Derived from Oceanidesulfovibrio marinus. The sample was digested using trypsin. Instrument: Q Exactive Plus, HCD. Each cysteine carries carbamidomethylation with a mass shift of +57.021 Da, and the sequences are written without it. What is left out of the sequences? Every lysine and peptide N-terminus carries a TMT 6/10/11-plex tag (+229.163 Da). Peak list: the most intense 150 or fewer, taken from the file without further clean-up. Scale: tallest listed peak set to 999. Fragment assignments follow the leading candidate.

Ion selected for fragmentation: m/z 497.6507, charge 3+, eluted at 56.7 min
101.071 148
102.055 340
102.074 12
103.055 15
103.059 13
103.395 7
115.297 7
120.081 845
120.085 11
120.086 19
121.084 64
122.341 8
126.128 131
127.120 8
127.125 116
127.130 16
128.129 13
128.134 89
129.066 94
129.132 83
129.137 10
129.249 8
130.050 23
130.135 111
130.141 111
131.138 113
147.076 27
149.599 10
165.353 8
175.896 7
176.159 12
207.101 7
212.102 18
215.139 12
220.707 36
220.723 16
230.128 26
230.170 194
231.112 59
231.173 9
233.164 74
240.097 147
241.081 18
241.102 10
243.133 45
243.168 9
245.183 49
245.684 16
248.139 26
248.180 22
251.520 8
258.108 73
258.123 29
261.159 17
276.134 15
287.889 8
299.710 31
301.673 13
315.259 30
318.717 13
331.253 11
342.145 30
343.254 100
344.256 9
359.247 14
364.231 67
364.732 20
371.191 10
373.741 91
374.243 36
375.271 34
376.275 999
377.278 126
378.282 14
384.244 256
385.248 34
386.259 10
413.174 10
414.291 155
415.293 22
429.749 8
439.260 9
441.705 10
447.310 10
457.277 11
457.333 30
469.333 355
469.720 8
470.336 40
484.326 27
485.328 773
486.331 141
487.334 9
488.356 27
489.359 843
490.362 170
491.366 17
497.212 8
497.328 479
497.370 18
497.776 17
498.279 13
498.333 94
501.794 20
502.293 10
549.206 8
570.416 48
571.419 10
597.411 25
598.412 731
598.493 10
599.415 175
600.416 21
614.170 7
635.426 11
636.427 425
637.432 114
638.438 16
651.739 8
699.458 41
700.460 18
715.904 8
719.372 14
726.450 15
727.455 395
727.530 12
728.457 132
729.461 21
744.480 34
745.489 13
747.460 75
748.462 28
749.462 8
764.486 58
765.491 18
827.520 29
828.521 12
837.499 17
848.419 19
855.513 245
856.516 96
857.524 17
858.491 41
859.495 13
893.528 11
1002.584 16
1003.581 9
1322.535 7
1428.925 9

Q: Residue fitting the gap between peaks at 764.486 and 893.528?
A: Spacing 129.042 -> glutamate (E), residue mass 129.043.

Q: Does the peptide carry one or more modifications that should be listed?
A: Negative.

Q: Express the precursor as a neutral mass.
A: That works out to 1489.930 Da: (m/z − 1.00728) × 3.

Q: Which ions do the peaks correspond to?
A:
- 101.071: imm. Q
- 102.055: imm. E
- 102.074: imm. Q 13C
- 103.059: imm. E 13C
- 120.081: imm. F
- 121.084: imm. F 13C
- 126.128: reporter ion
- 127.120: reporter ion
- 127.125: reporter ion
- 127.130: reporter ion
- 128.129: reporter ion
- 128.134: reporter ion
- 129.132: reporter ion
- 129.137: reporter ion
- 130.135: reporter ion
- 130.141: reporter ion
- 131.138: reporter ion
- 215.139: LE-CO internal
- 230.170: tag ion
- 231.173: tag ion 13C
- 233.164: FL-CO internal
- 240.097: EQ-H2O internal
- 241.102: EQ-H2O internal 13C
- 243.133: LE internal
- 245.183: y2^2
- 245.684: y2^2 13C
- 248.139: QF-CO internal
- 258.108: EQ internal
- 261.159: FL internal
- 276.134: QF internal
- 315.259: a1
- 318.717: y3^2
- 343.254: b1
- 344.256: b1 13C
- 359.247: y1-NH3
- 371.191: LEQ internal
- 376.275: y1
- 377.278: y1 13C
- 378.282: y1 13C2
- 414.291: b2
- 415.293: b2 13C
- 457.333: a3
- 485.328: b3
- 486.331: b3 13C
- 487.334: b3 13C2
- 489.359: y2
- 490.362: y2 13C
- 491.366: y2 13C2
- 570.416: a4
- 571.419: a4 13C
- 598.412: b4
- 599.415: b4 13C
- 600.416: b4 13C2
- 636.427: y3
- 637.432: y3 13C
- 638.438: y3 13C2
- 699.458: a5
- 700.460: a5 13C
- 727.455: b5
- 728.457: b5 13C
- 729.461: b5 13C2
- 747.460: y4-NH3
- 748.462: y4-NH3 13C
- 749.462: y4-NH3 13C2
- 764.486: y4
- 765.491: y4 13C
- 827.520: a6
- 828.521: a6 13C
- 837.499: b6-H2O
- 855.513: b6
- 856.516: b6 13C
- 857.524: b6 13C2
- 893.528: y5
- 1002.584: b7
- 1003.581: b7 13C

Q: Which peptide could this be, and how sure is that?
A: IAALEQFLK
Confidence: 0.99
Next best: none found